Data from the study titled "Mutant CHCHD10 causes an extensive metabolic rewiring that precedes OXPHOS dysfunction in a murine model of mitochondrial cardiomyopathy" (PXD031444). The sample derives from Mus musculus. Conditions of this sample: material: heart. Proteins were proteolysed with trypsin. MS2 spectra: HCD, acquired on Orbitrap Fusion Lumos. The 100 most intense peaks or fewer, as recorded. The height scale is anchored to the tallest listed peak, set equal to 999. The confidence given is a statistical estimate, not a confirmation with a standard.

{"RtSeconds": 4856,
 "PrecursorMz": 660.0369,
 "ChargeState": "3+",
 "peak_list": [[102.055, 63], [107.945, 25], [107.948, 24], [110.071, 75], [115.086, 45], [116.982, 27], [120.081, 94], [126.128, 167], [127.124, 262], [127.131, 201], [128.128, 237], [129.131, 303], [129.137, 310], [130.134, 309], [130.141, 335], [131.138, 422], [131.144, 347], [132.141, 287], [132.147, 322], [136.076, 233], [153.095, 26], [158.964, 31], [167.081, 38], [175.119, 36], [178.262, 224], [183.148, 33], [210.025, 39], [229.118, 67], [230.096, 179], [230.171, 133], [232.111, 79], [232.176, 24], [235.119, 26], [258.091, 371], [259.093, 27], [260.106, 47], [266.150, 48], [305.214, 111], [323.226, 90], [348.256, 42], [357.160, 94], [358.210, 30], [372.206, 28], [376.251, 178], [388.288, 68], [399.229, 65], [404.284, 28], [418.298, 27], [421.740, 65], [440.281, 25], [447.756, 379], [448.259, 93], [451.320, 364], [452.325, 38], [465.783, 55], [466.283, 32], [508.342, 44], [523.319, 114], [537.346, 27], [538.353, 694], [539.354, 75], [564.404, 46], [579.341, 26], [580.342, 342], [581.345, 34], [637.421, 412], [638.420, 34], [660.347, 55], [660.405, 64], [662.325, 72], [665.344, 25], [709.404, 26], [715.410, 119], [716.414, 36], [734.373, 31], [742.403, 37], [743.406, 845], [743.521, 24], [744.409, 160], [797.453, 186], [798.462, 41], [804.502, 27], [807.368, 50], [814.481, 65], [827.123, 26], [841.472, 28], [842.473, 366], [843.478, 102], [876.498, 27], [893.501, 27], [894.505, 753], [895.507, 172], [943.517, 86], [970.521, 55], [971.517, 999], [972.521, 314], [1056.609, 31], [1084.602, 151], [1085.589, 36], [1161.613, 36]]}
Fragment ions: 102.055 E immonium; 120.081 F immonium; 126.128 reporter ion; 127.124 reporter ion; 127.131 reporter ion; 128.128 reporter ion; 129.131 reporter ion; 129.137 reporter ion; 130.134 reporter ion; 130.141 reporter ion; 131.138 reporter ion; 131.144 reporter ion; 132.141 reporter ion; 132.147 reporter ion; 136.076 Y immonium; 229.118 internal-VE; 230.096 internal-PC(+57.02)-28; 232.111 internal-C(+57.02)V-28; 258.091 internal-PC(+57.02); 259.093 internal-PC(+57.02) isotope; 260.106 internal-C(+57.02)V; 305.214 cleaved tag; 348.256 a1; 357.160 internal-PC(+57.02)V; 376.251 b1; 399.229 y4^2+; 447.756 y5^2+; 448.259 y5^2+ isotope; 451.320 y1; 452.325 y1 isotope; 523.319 b2; 538.353 y2; 539.354 y2 isotope; 580.342 b3; 581.345 b3 isotope; 637.421 y3; 638.420 y3 isotope; 715.410 a4; 716.414 a4 isotope; 743.406 b4; 744.409 b4 isotope; 797.453 y4; 798.462 y4 isotope; 814.481 a5; 842.473 b5; 843.478 b5 isotope; 876.498 y5-18; 894.505 y5; 895.507 y5 isotope; 943.517 a6; 971.517 b6; 972.521 b6 isotope; 1056.609 a7; 1084.602 b7
Peptide call: (+304.21)-AFGYVEIPC(+57.02)VSK(+304.21), 99%
Modifications: a TMTpro tag on the N-terminus, carbamidomethylation on C9 and a TMTpro tag on K12; Precursor error: -0.1 ppm; Matched intensity: 86%; Backbone bonds with an ion: 11 of 11; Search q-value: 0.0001; Organism: Mus musculus; Order not fixed by the main ion series: none